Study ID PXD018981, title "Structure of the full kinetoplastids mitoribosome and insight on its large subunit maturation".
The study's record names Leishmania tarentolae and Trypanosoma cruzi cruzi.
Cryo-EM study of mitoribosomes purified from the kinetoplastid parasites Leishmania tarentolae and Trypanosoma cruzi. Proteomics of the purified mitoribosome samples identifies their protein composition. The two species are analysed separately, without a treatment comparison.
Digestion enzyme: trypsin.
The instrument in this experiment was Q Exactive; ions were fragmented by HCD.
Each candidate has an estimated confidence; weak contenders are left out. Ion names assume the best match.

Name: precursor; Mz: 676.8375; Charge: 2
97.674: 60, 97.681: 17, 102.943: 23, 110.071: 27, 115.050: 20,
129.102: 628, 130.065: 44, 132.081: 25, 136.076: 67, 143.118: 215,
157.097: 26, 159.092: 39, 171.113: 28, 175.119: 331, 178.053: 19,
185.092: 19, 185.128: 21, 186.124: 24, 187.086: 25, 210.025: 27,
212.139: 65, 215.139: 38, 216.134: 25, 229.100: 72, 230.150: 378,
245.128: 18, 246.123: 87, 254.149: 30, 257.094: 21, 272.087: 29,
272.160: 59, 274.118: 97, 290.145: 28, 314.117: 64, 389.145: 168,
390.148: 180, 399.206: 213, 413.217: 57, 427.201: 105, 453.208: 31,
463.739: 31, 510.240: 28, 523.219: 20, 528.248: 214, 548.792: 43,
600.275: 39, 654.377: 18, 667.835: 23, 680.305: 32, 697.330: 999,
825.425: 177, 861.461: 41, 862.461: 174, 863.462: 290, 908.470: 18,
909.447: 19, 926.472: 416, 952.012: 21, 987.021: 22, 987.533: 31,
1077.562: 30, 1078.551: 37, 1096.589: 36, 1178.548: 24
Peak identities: 175.119 y1; 290.145 y2; 453.208 y3; 600.275 y4; 697.330 y5; 825.425 y6; 413.217 y6²⁺; 926.472 y7; 463.739 y7²⁺; 548.792 y9²⁺; 257.094 b2; 314.117 b3; 427.201 b4; 528.248 b5; 1178.548 b10; 680.305 y5-NH3; 908.470 y7-H2O; 909.447 y7-NH3; 510.240 b5-H2O; 229.100 a2; 399.206 a4; 667.835 precursor-H2O²⁺; 143.118 internal IG-CO; 171.113 internal IG; 212.139 internal TK-H2O; 215.139 internal IT; 230.150 internal TK; 245.128 internal PF; 254.149 internal GIT-H2O; 272.160 internal GIT; 523.219 internal PFYD; 136.076 imm(Y)
Peptide: C(+39.99)IGITKPFYDR
Conf.: moderate, 75%
Observed mass: 1351.660 Da